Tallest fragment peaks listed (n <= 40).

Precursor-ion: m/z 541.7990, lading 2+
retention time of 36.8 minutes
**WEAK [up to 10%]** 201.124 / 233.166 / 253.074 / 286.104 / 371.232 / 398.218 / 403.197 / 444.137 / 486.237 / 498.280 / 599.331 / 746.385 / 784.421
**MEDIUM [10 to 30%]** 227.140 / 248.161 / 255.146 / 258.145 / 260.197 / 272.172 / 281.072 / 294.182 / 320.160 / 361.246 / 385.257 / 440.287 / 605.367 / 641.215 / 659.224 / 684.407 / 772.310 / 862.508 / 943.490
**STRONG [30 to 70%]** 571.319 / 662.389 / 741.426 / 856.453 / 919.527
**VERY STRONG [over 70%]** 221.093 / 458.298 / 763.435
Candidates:
* YGVTGFPTIK, probability 0.99
Calculated mass: 1081.5808 Da
Precursor mass error: +2.4 ppm
Explained intensity: 55%
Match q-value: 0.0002
Species: Galleria mellonella
Residues the ladder does not order: I9-K10
Peak labels: [(201.124, "int(VT)"), (221.093, "b2"), (258.145, "int(GVT)"), (260.197, "y2"), (294.182, "y5-H2O^2"), (320.160, "b3"), (361.246, "y3"), (403.197, "b4-H2O"), (440.287, "y4-H2O"), (458.298, "y4"), (605.367, "y5"), (662.389, "y6"), (763.435, "y7"), (862.508, "y8"), (919.527, "y9")]

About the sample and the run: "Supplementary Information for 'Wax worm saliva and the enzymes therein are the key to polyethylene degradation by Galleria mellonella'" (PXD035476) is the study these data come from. The sample was taken from Galleria mellonella. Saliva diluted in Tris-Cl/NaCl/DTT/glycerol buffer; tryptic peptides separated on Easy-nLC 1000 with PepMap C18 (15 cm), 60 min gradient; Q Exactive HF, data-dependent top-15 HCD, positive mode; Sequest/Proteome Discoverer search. Sample conditions: material: saliva; time: larva; medium: beeswax. The proteins were cleaved with trypsin. The instrument in this experiment was Q Exactive HF.